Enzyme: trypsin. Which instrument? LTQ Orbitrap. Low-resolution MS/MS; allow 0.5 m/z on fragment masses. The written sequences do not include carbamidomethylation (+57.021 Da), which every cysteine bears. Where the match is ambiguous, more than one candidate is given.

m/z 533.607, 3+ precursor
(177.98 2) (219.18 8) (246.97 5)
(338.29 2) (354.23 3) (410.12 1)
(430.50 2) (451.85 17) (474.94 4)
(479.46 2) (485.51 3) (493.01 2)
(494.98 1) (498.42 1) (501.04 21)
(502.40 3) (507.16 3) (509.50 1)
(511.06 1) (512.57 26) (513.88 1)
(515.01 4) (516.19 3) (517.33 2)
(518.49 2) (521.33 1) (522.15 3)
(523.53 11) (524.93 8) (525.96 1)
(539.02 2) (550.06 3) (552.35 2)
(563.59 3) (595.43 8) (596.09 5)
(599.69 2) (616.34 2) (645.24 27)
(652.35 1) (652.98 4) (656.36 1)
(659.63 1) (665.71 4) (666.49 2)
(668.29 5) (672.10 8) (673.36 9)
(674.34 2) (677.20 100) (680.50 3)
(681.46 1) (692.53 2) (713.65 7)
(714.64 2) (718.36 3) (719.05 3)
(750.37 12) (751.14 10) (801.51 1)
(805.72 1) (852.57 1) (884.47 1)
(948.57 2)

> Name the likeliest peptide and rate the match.
VFYLKM[Oxidation]KGDYYR
Confidence: near certain

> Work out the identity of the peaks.
y3 +YYR 501.04 | y4 +D 616.34 | y5 +G 673.36 | y7^2+ +M[Oxidation]K 474.94 | y8^2+ +K 539.02 | y9^2+ +L 595.43 | y10^2+ +Y 677.20 | y10^3+ 451.85 | y11^2+ +F 750.37 | b2 +VF 246.97 | b4 +YL 523.53 | a2 219.18 | y5 13C 674.34

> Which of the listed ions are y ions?
y3, y4, y5, y7, y8, y9, y10 and y11.

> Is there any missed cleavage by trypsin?
2 missed, following K5 and K7.

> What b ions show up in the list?
b2 and b4.